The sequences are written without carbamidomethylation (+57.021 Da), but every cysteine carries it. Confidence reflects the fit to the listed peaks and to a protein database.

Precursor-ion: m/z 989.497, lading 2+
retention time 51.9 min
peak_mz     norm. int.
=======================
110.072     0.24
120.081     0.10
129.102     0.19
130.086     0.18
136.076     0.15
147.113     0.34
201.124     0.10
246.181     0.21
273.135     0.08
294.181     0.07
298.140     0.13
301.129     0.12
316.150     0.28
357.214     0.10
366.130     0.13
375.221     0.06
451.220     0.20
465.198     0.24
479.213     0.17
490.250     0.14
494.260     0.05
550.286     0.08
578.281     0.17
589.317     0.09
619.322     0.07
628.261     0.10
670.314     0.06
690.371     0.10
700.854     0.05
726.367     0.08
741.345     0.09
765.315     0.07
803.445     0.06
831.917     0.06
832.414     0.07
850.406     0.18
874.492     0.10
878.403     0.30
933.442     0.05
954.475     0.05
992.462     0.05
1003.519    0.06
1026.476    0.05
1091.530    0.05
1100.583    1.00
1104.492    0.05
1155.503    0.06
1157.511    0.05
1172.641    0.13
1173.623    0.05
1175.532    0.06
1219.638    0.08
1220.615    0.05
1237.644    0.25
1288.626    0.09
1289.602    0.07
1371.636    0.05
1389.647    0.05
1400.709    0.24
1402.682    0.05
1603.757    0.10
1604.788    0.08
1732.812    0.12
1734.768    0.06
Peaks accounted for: imm(H) (110.07), y1-H2O (129.10), y1-NH3 (130.09), imm(Y) (136.08), y1 (147.11), b2 (201.12), y2 (246.18), int(YH-CO) (273.14), b3-H2O (298.14), int(YH) (301.13), b3 (316.15), y3-H2O (357.21), int(SDY) (366.13), y3 (375.22), a4 (451.22), int(SDYV) (465.20), b4 (479.21), y4 (490.25), a5 (550.29), b5 (578.28), y5 (589.32), y11(2+) (619.32), y6 (690.37), y12(2+) (700.85), b6 (741.35), y7 (803.45), y14(2+) (831.92), y14(2+)+i (832.41), a7 (850.41), y8 (874.49), b7 (878.40), y9 (1003.52), y10 (1100.58), b9 (1104.49), b10-H2O (1157.51), b10 (1175.53), y11-H2O (1219.64), y11-NH3 (1220.62), y11 (1237.64), b11 (1288.63), b12-H2O (1371.64), b12 (1389.65), y12 (1400.71), b14 (1603.76), b15 (1732.81)
Putative IDs:
1) ISDYVYHPEALTVDEVK (99%)
Mods: none; Chemical formula: C90H136N20O30; Calculated monoisotopic mass: 1976.9731 Da; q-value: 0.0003; Order not fixed by the main ion series: I1-S2

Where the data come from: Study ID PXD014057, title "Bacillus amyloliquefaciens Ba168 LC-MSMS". Sample from Bacillus amyloliquefaciens. Shotgun proteomic profiling of the secreted proteins of the biocontrol strain Bacillus amyloliquefaciens Ba168 to identify antimicrobial proteins active against apple blue mold (Penicillium expansum). A single culture supernatant protein sample was analysed; no comparative groups. Recorded for this sample: strain: Ba168 (CGMCC 6462); material: culture supernatant proteins; medium: inorganic nitrogen medium (glucose, ammonium sulfate); time: 72 h; extract: ammonium sulfate precipitate, tryptic digest. Protein digestion was performed with trypsin. Mass spectrometer: Q Exactive.